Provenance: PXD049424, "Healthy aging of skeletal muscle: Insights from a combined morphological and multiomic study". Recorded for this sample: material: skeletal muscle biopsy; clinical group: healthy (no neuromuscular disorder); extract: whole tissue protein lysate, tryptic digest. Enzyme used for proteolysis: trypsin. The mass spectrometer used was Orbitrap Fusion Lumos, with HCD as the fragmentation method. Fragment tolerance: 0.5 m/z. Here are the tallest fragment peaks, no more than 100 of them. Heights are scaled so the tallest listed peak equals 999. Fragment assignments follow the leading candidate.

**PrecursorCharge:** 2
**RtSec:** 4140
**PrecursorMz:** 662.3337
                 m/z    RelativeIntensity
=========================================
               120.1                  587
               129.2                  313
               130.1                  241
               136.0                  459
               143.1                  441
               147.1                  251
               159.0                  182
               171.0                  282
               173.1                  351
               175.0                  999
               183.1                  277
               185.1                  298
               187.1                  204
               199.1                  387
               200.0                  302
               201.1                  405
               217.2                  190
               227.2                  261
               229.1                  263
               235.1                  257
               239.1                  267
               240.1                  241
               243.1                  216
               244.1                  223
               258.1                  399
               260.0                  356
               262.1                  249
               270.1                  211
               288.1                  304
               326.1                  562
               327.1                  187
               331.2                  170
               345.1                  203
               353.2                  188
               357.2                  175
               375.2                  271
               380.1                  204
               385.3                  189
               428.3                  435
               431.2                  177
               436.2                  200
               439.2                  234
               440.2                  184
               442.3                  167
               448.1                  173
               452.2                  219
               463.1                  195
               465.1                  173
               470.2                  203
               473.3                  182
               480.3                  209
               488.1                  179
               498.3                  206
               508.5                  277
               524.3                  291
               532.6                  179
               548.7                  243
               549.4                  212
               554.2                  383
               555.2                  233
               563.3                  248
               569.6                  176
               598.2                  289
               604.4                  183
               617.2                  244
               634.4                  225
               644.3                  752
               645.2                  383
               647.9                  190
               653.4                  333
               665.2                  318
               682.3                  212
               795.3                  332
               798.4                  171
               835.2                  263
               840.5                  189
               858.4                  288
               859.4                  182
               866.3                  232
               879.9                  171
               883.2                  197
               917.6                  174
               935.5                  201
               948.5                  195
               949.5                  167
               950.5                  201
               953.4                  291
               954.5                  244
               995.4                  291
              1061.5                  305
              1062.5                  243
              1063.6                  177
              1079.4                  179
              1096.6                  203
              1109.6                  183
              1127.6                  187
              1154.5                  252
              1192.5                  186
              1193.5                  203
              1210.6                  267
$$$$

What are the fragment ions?
mz,ion
175.0,y1 +R
326.1,y2 +C(triox)
439.2,y3 +L
554.2,y4 +D
682.3,y5 +Q
795.3,y6 +L
866.3,y7 +A
953.4,y8 +S
171.0,b2 +GL
258.1,b3 +S
665.2,y5-NH3
353.2,b4-H2O
143.1,a2
653.4,precursor-H2O^2

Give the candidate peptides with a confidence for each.
GLSLSALQDLC(triox)R [90%]

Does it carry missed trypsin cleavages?
No, none.